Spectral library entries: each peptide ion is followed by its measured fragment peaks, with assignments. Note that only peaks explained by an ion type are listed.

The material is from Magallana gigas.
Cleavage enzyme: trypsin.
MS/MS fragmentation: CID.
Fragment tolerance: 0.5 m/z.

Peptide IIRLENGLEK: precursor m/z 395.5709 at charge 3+
(199.20,0.15) [a2]; (227.19,0.07) [b2]; (313.25,0.09) [b5²⁺]; (446.40,0.10) [y4]; (471.15,0.20) [y8-H2O²⁺ or y8-NH3²⁺]; (479.93,1.00) [y8²⁺]; (527.39,0.18) [y9-H2O²⁺]; (536.45,0.97) [y9²⁺]; (560.44,0.13) [y5]; (625.49,0.05) [b5]
Est. probability: 99%

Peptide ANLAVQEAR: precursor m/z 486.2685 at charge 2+
(169.09,0.05) [b2-NH3]; (175.23,0.07) [y1]; (186.09,0.25) [b2]; (246.27,0.11) [y2]; (299.17,0.29) [b3]; (353.30,0.22) [b4-NH3]; (358.23,0.06) [y3-NH3]; (370.09,0.18) [b4]; (371.20,0.05) [b4 isotope]; (375.36,0.15) [y3];
(452.22,0.23) [b5-NH3]; (453.16,0.06) [b5-NH3 isotope]; (469.23,0.74) [b5]; (470.35,0.06) [b5 isotope]; (477.49,0.87) [p-H2O²⁺]; (503.34,0.76) [y4]; (504.34,0.12) [y4 isotope]; (602.41,0.86) [y5]; (603.40,0.09) [y5 isotope]; (673.43,1.00) [y6];
(674.42,0.16) [y6 isotope]; (726.38,0.08) [b7]; (786.58,0.37) [y7]; (787.57,0.09) [y7 isotope]
Est. probability: 99%

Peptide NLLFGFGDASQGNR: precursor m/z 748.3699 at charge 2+
(228.15,0.06) [b2]; (323.29,0.07) [b3-H2O]; (341.24,0.41) [b3]; (346.27,0.17) [y3]; (474.34,0.14) [y4]; (528.36,0.05) [b5-NH3]; (545.45,0.05) [b5]; (561.39,0.32) [y5]; (578.40,0.10) [y11²⁺]; (632.37,0.38) [y6];
(633.45,0.09) [y6 isotope]; (634.94,0.52) [y12²⁺]; (675.30,0.23) [b6-NH3]; (691.58,0.09) [y13²⁺]; (692.38,0.24) [b6]; (729.33,0.06) [y7-H2O]; (732.44,0.07) [b7-NH3]; (739.61,0.18) [p-H2O²⁺]; (804.43,0.83) [y8]; (805.43,0.09) [y8 isotope];
(918.50,0.08) [b9-NH3]; (935.46,0.15) [b9]; (951.44,0.28) [y9]; (1008.53,1.00) [y10]; (1009.53,0.13) [y10 isotope]; (1138.63,0.06) [y11-NH3]; (1150.46,0.15) [b11]; (1155.52,1.00) [y11]; (1156.56,0.19) [y11 isotope]; (1268.67,0.18) [y12]
Est. probability: 99%

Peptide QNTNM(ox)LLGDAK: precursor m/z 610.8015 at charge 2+
(218.22,0.03) [y2]; (333.26,0.01) [y3]; (390.28,0.12) [y4]; (503.46,0.06) [y5]; (588.24,0.09) [b5-NH3]; (601.95,1.00) [p-H2O²⁺]; (701.12,0.07) [b6-NH3]; (814.30,0.09) [b7-NH3]; (815.31,0.01) [b7-NH3 isotope]; (978.45,0.03) [y9];
(985.44,0.03) [b9-H2O]; (986.34,0.02) [b9-H2O isotope]
Est. probability: 99%

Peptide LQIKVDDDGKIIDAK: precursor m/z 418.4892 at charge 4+
(129.02,0.09) [y1-H2O]; (147.14,0.02) [y1]; (218.25,0.43) [y2]; (242.16,0.15) [b2]; (355.30,0.03) [b3]; (372.85,0.37) [y7²⁺]; (446.32,0.04) [y4]; (464.43,0.24) [b8²⁺]; (477.45,0.70) [y13³⁺]; (485.47,1.00) [b13³⁺];
(520.20,0.18) [y14³⁺]; (559.42,0.04) [y5]; (594.90,0.08) [y11²⁺]
Est. probability: 99%